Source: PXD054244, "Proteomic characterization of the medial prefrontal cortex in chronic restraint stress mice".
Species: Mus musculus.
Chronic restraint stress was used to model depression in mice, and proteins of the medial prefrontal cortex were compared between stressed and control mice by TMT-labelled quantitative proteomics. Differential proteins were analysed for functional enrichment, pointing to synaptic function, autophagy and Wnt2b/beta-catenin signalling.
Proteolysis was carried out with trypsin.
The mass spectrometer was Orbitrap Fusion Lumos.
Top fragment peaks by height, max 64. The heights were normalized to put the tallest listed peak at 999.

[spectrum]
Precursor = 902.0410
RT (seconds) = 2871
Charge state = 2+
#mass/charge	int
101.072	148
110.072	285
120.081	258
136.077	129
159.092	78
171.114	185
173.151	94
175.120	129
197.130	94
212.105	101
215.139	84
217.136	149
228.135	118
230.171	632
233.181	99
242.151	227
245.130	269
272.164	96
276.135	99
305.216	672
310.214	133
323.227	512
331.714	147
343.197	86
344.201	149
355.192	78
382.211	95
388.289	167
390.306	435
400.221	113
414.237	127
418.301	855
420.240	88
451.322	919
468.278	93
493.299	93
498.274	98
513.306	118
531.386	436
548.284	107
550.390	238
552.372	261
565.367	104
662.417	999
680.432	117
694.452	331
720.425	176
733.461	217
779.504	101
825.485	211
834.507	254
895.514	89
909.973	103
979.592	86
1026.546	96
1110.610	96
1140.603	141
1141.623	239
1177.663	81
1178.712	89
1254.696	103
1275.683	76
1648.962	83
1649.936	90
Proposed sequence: [+304.2071]-ILYMSNNLVK[+304.2071]
Assignment confidence: 0.99
Alternatives: nothing close
Modifications: a TMTpro tag on the N-terminus and a TMTpro tag on K10; Chemical formula: C70[13C]14H141N15[15N]4O21S; Error: +3.0 ppm; Intensity explained: 35%; Bond coverage: 8 of 9; Organism: Mus musculus; Neutral mass: 1802.067 Da; Stretches of unproven order: S5-N6
Peak annotations: {"451.322": "y1", "418.301": "b1", "305.216": "tag ion", "531.386": "b2", "390.306": "a1", "694.452": "b3", "550.390": "y2", "825.485": "b4", "1140.603": "b7", "136.077": "immonium Y", "1254.696": "y8-H2O", "1026.546": "b6"}